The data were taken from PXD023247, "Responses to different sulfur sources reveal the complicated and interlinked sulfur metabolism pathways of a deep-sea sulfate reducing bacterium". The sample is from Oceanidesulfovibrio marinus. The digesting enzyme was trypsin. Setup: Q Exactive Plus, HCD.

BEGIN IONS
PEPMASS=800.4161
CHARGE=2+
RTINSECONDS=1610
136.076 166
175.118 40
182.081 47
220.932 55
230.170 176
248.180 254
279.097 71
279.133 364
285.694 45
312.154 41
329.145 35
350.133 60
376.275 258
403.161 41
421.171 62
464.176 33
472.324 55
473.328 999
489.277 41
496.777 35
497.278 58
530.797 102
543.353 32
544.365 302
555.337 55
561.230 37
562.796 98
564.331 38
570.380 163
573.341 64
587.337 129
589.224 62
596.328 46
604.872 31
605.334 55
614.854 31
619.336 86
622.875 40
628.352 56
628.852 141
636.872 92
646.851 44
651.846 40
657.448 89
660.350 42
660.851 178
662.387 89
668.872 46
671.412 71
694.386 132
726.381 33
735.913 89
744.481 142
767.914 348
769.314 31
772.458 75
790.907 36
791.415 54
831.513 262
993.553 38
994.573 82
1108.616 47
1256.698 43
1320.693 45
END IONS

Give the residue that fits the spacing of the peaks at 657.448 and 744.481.
The difference is 87.033, which corresponds to serine (S), residue mass 87.032.

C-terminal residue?
K (lysine).

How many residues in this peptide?
The peptide has 13 residues.

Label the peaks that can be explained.
136.08 -> immonium Y; 230.17 -> intact tag; 350.13 -> AYD internal; 376.28 -> y1; 403.16 -> b4-H2O; 421.17 -> b4; 464.18 -> YDAN internal; 473.33 -> y2; 489.28 -> y7-NH3++; 544.37 -> y3; 589.22 -> b6-NH3; 657.45 -> y4; 744.48 -> y5; 769.31 -> b7; 791.42 -> precursor-H2O++; 831.51 -> y6; 994.57 -> y7; 1108.62 -> y8

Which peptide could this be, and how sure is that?
AAYDANYSSLAPK[+229.1629] (0.99)

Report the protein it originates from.
Flavodoxin family protein (E8L03_11345, A0ABX6NFV2), residues 113 to 125; it is shared, with other genes numbering 1.

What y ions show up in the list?
y1, y2, y3, y4, y5, y6, y7 and y8.

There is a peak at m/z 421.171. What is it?
What appears at m/z 421.171 is b4, namely the first 4 residues (AAYD), charge 1+.